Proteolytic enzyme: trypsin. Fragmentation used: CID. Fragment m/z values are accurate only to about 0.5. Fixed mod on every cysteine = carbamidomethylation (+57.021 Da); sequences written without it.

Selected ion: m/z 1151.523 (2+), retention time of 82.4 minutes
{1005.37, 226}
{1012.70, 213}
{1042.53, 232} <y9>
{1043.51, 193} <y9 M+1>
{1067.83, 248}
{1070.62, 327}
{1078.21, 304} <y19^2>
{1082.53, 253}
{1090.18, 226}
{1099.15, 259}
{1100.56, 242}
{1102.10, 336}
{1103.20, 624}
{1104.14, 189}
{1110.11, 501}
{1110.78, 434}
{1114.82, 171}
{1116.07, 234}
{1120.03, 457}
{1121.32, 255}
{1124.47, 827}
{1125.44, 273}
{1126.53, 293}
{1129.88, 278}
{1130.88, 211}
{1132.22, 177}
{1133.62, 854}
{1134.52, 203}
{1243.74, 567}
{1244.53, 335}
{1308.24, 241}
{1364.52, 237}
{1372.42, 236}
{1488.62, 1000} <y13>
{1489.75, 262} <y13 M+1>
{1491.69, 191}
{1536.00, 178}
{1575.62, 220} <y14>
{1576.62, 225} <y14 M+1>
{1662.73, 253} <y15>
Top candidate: FLDTYSSPDFSGFSCSLPFK (90%)
Mods: only the fixed ones; Elemental formula: C107H148N22O33S; Bond coverage: 5 of 19; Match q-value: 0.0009